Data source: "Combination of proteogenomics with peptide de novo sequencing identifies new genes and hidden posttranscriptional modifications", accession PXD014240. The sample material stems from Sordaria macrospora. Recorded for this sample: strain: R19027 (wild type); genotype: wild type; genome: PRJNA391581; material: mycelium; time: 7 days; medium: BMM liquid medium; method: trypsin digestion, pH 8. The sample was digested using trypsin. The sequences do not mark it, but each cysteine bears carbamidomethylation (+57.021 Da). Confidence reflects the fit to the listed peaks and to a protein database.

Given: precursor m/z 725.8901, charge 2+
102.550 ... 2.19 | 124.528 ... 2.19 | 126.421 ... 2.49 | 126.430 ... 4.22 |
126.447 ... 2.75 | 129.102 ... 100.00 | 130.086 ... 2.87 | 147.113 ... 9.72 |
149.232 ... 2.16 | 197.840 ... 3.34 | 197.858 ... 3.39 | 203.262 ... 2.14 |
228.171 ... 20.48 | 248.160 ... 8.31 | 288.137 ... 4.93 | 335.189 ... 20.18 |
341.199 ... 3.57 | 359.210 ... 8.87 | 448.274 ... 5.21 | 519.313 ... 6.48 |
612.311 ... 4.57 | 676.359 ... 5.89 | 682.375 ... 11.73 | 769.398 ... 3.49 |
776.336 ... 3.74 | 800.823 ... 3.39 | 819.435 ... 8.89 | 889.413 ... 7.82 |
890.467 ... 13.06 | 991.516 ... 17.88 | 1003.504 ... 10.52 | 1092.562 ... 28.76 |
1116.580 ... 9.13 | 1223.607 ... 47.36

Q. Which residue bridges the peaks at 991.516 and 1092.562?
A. Gap: 101.046 | Match: threonine (T) | Residue mass: 101.048

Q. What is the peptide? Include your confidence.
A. VKMTTAHYAISTK
Chance of being right: 99%
Competing matches: nothing close

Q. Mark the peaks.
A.
y1	147.11
y2	248.16
y3	335.19
y4	448.27
y5	519.31
y6	682.38
y7	819.44
y8	890.47
y9	991.52
y10	1092.56
y11	1223.61
y11^2+	612.31
y12^2+	676.36
b2	228.17
b3	359.21
b7	769.40
b9	1003.50
b10	1116.58
y1-18	129.10
y1-17	130.09
b3-18	341.20

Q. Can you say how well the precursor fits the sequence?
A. Expected m/z 725.8898; deviation +0.5 ppm.